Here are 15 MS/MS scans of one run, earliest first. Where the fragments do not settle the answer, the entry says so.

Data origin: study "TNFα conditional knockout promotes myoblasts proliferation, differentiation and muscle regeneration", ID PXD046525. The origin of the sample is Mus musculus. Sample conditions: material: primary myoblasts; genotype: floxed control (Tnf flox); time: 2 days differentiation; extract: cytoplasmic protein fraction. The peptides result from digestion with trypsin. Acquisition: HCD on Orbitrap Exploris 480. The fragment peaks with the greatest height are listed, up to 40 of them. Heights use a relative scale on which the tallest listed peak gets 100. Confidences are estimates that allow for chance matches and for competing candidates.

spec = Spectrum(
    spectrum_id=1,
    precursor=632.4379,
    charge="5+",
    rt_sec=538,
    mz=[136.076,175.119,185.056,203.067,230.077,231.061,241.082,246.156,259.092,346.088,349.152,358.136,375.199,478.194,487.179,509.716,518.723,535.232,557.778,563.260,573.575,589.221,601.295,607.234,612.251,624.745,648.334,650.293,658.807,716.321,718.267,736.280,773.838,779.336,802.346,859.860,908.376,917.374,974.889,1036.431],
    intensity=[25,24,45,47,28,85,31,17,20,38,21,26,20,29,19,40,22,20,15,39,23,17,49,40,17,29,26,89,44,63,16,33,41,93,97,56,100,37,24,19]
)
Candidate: QGYEEEEDDDDDDGDDDSTEHVHQAHR
Assignment confidence: confident
PTMs: none | Formula: C123H172N38O61 | Mass error: +0.2 ppm | Matched intensity: 76% | Bond coverage: 15 of 26 | Species: Mus musculus | Precursor neutral mass: 3157.153 Da
Ion assignments: y1 175.119, y5 648.334, y9++ 557.778, y10++ 601.295, y11++ 658.807, y12++ 716.321, y13++ 773.838, y14++ 802.346, y14+++ 535.232, y15++ 859.860, y15+++ 573.575, y16++ 917.374, y17++ 974.889, b3 349.152, b4 478.194, b5 607.234, b6 736.280, y11-NH3++ 650.293, y16-H2O++ 908.376, b5-H2O 589.221, b6-H2O 718.267, int(DS-H2O) 185.056, int(DS) 203.067, int(DD) 231.061, int(EE-H2O) 241.082, int(EE) 259.092, int(DDD) 346.088, immonium Y 136.076
Apparently also in the isolation window: DNQEESGMEAR, charge 2, m/z 633.26; its peaks: b2 230.077, y2 246.156, b3 358.136, y3 375.199, b4 487.179, y5 563.260, y7 779.336, y9 1036.431

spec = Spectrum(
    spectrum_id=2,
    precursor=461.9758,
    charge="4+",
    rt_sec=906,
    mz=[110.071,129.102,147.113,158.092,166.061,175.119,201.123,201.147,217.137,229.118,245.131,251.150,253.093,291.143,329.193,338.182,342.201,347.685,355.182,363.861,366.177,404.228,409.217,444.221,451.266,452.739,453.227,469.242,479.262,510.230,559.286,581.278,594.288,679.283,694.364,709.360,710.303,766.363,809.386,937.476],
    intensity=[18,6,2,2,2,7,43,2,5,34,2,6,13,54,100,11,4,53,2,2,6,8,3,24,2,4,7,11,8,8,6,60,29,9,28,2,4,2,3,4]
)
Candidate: KADGVHTVEPTEAGDYR
Assignment confidence: probable
PTMs: none | Formula: C78H121N23O29 | Mass error: +2.2 ppm | Matched intensity: 31% | Bond coverage: 7 of 16 | Species: Mus musculus | Precursor neutral mass: 1843.874 Da
Ion assignments: y1 175.119, y2 338.182, y4 510.230, y5 581.278, y5++ 291.143, y6 710.303, b7 709.360, b7++ 355.182, b9 937.476, b9++ 469.242, y1-NH3 158.092, b11-H2O++ 559.286, immonium H 110.071
Apparently also in the isolation window: DIIHDPGR, charge 2, m/z 461.74; its peaks: b2 229.118, y3 329.193, b3 342.201, y4 444.221, b4 479.262, b5 594.288, y6 694.364

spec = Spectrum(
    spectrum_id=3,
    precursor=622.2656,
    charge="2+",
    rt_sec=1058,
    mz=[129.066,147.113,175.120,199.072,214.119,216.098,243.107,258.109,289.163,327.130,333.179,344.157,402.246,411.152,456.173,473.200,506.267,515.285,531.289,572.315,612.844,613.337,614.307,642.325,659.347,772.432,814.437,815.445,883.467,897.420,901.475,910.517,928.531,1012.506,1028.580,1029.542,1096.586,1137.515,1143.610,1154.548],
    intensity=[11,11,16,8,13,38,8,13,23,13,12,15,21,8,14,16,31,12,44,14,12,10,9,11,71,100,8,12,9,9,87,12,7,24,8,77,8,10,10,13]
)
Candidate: ADC[Carbamidomethyl]GC[Carbamidomethyl]TYQLR
Assignment confidence: possible
Precursor neutral mass: 1242.517 Da
Ion assignments: y1 175.120, y7 897.420

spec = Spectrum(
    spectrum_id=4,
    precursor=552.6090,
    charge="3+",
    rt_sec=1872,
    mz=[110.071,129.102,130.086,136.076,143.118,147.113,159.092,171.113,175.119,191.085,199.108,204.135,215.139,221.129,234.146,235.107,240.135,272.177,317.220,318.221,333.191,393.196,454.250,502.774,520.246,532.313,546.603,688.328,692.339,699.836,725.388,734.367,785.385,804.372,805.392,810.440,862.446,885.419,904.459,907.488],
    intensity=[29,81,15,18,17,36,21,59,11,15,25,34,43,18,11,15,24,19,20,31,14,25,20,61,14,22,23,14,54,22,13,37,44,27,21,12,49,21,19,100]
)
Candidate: EKYELAHPPEEWK
Assignment confidence: confident
PTMs: none | Formula: C77H110N18O23 | Mass error: +3.6 ppm | Matched intensity: 35% | Bond coverage: 6 of 12 | Species: Mus musculus | Precursor neutral mass: 1654.805 Da
Ion assignments: y1 147.113, y2 333.191, y5 688.328, y6 785.385, y6++ 393.196, y11++ 699.836, b6 734.367, y1-H2O 129.102, y1-NH3 130.086, b2-H2O 240.135, precursor-H2O+++ 546.603, immonium H 110.071, immonium Y 136.076, immonium W 159.092

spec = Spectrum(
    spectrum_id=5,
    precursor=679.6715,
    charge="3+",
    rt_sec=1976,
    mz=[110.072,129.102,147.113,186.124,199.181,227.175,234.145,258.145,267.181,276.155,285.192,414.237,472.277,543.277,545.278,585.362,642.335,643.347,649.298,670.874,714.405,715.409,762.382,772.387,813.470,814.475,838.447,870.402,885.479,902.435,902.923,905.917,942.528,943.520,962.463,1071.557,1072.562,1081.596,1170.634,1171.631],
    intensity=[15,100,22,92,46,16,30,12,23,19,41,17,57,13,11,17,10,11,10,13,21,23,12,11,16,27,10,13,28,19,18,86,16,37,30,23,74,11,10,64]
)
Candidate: ILAGDRPDNHWLHYDSK
Assignment confidence: confident
PTMs: none | Formula: C91H133N27O27 | Mass error: +3.1 ppm | Matched intensity: 37% | Bond coverage: 9 of 16 | Species: Mus musculus | Precursor neutral mass: 2035.993 Da
Ion assignments: y1 147.113, y2 234.145, y5 649.298, y6 762.382, y14++ 870.402, y15++ 905.917, y16++ 962.463, b2 227.175, b8 838.447, b10++ 545.278, b15++ 902.435, y1-H2O 129.102, a2 199.181, immonium H 110.072
Apparently also in the isolation window: GKVEEVELPVEK, charge 2, m/z 678.37; its peaks: b2 186.124, y2 276.155, b3 285.192, b4 414.237, y4 472.277, b5 543.277, y5 585.362, y6 714.405, y7 813.470, y9 1071.557, y10 1170.634

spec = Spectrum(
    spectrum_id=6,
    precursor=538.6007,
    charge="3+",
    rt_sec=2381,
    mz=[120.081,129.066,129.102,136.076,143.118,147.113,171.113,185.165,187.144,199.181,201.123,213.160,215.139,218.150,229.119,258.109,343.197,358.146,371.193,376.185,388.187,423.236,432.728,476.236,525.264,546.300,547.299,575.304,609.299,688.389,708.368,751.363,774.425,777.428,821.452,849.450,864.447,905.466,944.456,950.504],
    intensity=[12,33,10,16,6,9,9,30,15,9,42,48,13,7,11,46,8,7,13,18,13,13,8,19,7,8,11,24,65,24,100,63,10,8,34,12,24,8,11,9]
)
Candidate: DLEALQAQQDFAHK
Assignment confidence: possible
Precursor neutral mass: 1612.780 Da
Ion assignments: y1 147.113, y8 944.456, b2 229.119, y1-H2O 129.102, a2 201.123, immonium F 120.081

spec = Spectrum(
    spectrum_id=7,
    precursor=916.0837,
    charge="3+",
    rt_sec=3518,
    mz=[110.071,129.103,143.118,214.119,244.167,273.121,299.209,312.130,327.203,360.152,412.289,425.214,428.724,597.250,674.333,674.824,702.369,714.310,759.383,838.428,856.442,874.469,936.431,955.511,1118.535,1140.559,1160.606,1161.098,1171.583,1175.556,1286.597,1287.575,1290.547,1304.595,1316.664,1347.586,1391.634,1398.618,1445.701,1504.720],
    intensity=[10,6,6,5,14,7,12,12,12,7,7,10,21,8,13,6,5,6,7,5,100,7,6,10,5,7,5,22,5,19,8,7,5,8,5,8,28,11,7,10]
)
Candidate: ASNSPEQSSC[Carbamidomethyl]LEGLDSEVPGPTEDLK
Assignment confidence: probable
PTMs: carbamidomethylation on C10 | Formula: C112H180N30O48S | Mass error: +0.2 ppm | Matched intensity: 42% | Bond coverage: 9 of 25 | Species: Mus musculus | Precursor neutral mass: 2745.229 Da
Ion assignments: y6 702.369, y7 759.383, y8 856.442, y8++ 428.724, y9 955.511, y11 1171.583, y12 1286.597, b3 273.121, b4 360.152, b7 714.310, y1-H2O 129.103, y8-H2O 838.428, int(PGPTED) 597.250

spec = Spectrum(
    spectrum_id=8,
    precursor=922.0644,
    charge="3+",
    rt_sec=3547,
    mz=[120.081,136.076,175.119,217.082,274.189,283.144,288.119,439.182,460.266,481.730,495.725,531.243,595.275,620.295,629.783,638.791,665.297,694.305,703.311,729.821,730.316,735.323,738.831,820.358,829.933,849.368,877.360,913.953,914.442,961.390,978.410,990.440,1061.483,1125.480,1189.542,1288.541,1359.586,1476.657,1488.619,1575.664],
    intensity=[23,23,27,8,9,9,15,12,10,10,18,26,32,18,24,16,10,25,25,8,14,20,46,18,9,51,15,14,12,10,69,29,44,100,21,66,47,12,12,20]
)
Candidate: FPHHDNELAQSEAYFENDC[Carbamidomethyl]WVR
Assignment confidence: confident
PTMs: carbamidomethylation on C19 | Formula: C122H166N34O39S | Mass error: -2.1 ppm | Matched intensity: 93% | Bond coverage: 15 of 21 | Species: Mus musculus | Precursor neutral mass: 2763.171 Da
Ion assignments: y1 175.119, y2 274.189, y3 460.266, y4 620.295, y5 735.323, y6 849.368, y7 978.410, y8 1125.480, y9 1288.541, y10 1359.586, y11 1488.619, y12 1575.664, b7 877.360, b7++ 439.182, b8 990.440, b8++ 495.725, b9 1061.483, b9++ 531.243, b10 1189.542, b10++ 595.275, b11++ 638.791, b12++ 703.311, b13 1476.657, b13++ 738.831, b14++ 820.358, y7-NH3 961.390, b6-H2O 730.316, b11-H2O++ 629.783, b12-H2O++ 694.305, b13-H2O++ 729.821, int(SE) 217.082, int(SEA) 288.119, immonium F 120.081, immonium Y 136.076

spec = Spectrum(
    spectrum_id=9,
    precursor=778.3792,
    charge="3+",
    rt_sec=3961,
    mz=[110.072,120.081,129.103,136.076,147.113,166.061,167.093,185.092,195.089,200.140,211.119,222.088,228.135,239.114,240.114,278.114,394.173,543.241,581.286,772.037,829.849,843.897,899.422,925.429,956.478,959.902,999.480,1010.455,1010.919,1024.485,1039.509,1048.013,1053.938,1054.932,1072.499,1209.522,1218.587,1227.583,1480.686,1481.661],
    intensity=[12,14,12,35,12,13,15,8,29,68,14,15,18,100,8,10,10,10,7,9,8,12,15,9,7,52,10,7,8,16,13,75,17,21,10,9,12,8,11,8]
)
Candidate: THPSIFGIFDGHGGETAAEYVK
Assignment confidence: probable
PTMs: none | Formula: C106H153N27O33 | Mass error: +1.4 ppm | Matched intensity: 55% | Bond coverage: 8 of 21 | Species: Mus musculus | Precursor neutral mass: 2332.116 Da
Ion assignments: y1 147.113, y10 1024.485, y11++ 581.286, y12 1218.587, y14 1480.686, y17++ 899.422, y19++ 999.480, y20++ 1048.013, b2 239.114, y1-H2O 129.103, y20-NH3++ 1039.509, a2 211.119, int(GH-CO) 167.093, int(PS) 185.092, int(GH) 195.089, immonium H 110.072, immonium F 120.081, immonium Y 136.076

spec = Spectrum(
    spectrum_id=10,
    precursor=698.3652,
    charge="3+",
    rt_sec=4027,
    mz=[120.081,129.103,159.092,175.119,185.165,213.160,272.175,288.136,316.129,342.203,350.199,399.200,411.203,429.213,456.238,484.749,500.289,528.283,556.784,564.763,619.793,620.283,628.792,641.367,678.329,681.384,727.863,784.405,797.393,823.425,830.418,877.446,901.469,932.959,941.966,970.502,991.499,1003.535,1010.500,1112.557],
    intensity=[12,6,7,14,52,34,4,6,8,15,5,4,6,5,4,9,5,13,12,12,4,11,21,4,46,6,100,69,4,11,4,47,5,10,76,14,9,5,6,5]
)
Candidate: LGVNNNQGVNIFNYQVATK
Assignment confidence: possible
Precursor neutral mass: 2092.074 Da
Ion assignments: y7 823.425, y8 970.502, b8 797.393, b10 1010.500, y1-H2O 129.103, immonium F 120.081

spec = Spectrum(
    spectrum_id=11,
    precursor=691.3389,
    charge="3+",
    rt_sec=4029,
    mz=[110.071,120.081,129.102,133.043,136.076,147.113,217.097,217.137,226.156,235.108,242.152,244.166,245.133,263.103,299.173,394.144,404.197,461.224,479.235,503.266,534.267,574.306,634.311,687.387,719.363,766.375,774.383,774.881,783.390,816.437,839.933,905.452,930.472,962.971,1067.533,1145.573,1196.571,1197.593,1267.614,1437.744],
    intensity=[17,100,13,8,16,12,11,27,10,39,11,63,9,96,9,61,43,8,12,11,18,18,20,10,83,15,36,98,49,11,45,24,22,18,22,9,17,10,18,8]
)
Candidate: FDMIQGLAEHNELAVC[Carbamidomethyl]PK
Assignment confidence: confident
PTMs: carbamidomethylation on C16 | Formula: C90H142N24O28S2 | Mass error: +3.9 ppm | Matched intensity: 92% | Bond coverage: 16 of 17 | Species: Mus musculus | Precursor neutral mass: 2070.995 Da
Ion assignments: y1 147.113, y2 244.166, y3 404.197, y4 503.266, y5 574.306, y6 687.387, y7 816.437, y8 930.472, y9 1067.533, y9++ 534.267, y10 1196.571, y11 1267.614, y11++ 634.311, y13++ 719.363, y14++ 783.390, y15++ 839.933, y16++ 905.452, y17++ 962.971, b2 263.103, b3 394.144, y1-H2O 129.102, y2-H2O 226.156, y14-H2O++ 774.383, y14-NH3++ 774.881, a2 235.108, int(MI-CO) 217.137, int(IQ) 242.152, int(MI) 245.133, int(IQG) 299.173, immonium H 110.071, immonium F 120.081, immonium C(cam) 133.043

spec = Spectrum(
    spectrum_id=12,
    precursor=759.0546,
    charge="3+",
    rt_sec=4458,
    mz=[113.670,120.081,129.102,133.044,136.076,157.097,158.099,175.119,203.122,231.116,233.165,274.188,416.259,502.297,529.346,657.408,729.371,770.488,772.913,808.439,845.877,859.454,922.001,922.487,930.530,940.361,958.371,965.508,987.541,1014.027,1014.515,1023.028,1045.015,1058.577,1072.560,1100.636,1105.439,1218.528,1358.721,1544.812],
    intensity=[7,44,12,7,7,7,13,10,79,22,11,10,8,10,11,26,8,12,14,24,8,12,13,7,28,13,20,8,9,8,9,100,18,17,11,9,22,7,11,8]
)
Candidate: MDLSAAAALC[Carbamidomethyl]LWLLSAC[Carbamidomethyl]RPR
Assignment confidence: probable
PTMs: carbamidomethylation on C10 and carbamidomethylation on C17 | Formula: C98H163N29O27S3 | Mass error: -0.7 ppm | Matched intensity: 13% | Bond coverage: 5 of 19 | Species: Mus musculus | Precursor neutral mass: 2274.142 Da
Ion assignments: y1 175.119, y7 859.454, y12 1544.812, y12++ 772.913, y13++ 808.439, y19++ 1072.560, immonium C(cam) 133.044

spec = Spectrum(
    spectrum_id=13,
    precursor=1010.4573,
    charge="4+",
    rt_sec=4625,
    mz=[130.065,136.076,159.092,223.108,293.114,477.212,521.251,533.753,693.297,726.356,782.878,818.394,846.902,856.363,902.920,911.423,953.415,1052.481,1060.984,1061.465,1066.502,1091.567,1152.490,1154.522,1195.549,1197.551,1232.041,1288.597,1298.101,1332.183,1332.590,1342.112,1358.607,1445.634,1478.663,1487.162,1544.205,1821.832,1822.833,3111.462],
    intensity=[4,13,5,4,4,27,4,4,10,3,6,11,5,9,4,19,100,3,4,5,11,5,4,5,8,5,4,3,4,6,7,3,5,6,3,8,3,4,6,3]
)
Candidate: GYHELHQLLTEENAGEPDSWSSLSYEIPYGDC[Carbamidomethyl]SVR
Assignment confidence: probable
PTMs: carbamidomethylation on C32 | Formula: C176H256N46O62S | Mass error: -0.3 ppm | Matched intensity: 87% | Bond coverage: 15 of 34 | Species: Mus musculus | Precursor neutral mass: 4037.800 Da
Ion assignments: y4 521.251, y6 693.297, y7 856.363, y8 953.415, y8++ 477.212, y9 1066.502, y9++ 533.753, y10 1195.549, y11 1358.607, y12 1445.634, b9 1091.567, b13++ 782.878, b14++ 818.394, b15++ 846.902, b16 1821.832, b16++ 911.423, b19++ 1060.984, b21++ 1197.551, b26++ 1487.162, b16-NH3++ 902.920, b19-NH3++ 1052.481, b22-H2O++ 1232.041, b23-H2O++ 1288.597, b24-NH3++ 1332.590, b26-NH3++ 1478.663, int(YE) 293.114, immonium Y 136.076, immonium W 159.092, b16 M+1 1822.833

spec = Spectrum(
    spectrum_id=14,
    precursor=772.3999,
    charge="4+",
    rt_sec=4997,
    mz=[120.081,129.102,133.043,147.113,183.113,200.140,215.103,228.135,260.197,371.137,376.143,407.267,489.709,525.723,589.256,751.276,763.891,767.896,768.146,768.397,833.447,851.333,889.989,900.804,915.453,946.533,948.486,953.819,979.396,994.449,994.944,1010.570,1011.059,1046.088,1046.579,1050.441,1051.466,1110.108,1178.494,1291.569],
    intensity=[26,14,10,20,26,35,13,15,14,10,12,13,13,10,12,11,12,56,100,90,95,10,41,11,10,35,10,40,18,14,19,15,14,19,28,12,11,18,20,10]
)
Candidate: QVC[Carbamidomethyl]EDHVQAQILPFREDSLDSVLFLK
Assignment confidence: probable
PTMs: carbamidomethylation on C3 | Formula: C137H216N36O43S | Mass error: +5.3 ppm | Matched intensity: 81% | Bond coverage: 10 of 25 | Species: Mus musculus | Precursor neutral mass: 3085.570 Da
Ion assignments: y1 147.113, y2 260.197, y3 407.267, y14++ 833.447, y15++ 889.989, y16++ 946.533, y17++ 1010.570, y18++ 1046.088, y19++ 1110.108, y24+++ 953.819, b2 228.135, y1-H2O 129.102, b3-NH3 371.137, b6-H2O++ 376.143, b7-NH3 851.333, b8-NH3 979.396, b8-H2O++ 489.709, b9-NH3 1050.441, b9-NH3++ 525.723, b10-NH3 1178.494, b10-H2O++ 589.256, b11-NH3 1291.569, a2 200.140, precursor-H2O++++ 767.896, precursor-NH3++++ 768.146, immonium F 120.081, immonium C(cam) 133.043, precursor-NH3++++ M+1 768.397

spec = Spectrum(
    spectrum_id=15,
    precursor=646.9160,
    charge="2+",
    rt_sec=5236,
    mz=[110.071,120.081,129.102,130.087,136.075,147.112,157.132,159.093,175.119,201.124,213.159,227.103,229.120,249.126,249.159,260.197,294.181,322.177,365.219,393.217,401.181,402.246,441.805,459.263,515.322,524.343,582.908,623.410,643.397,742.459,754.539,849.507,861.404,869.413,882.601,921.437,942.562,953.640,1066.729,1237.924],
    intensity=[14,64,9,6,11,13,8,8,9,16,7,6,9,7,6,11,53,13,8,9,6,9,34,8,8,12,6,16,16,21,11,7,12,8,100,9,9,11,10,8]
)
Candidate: EPLAPSLLLVLK
Assignment confidence: probable
PTMs: none | Formula: C62H109N13O16 | Mass error: +4.6 ppm | Matched intensity: 41% | Bond coverage: 5 of 11 | Species: Mus musculus | Precursor neutral mass: 1291.817 Da
Ion assignments: y1 147.112, y2 260.197, y8 882.601, y8++ 441.805, y9 953.640, y10 1066.729, b2 227.103, y1-H2O 129.102, y1-NH3 130.087, b3-H2O 322.177, b4-H2O 393.217, int(PSLLL) 524.343, int(PSLLLV) 623.410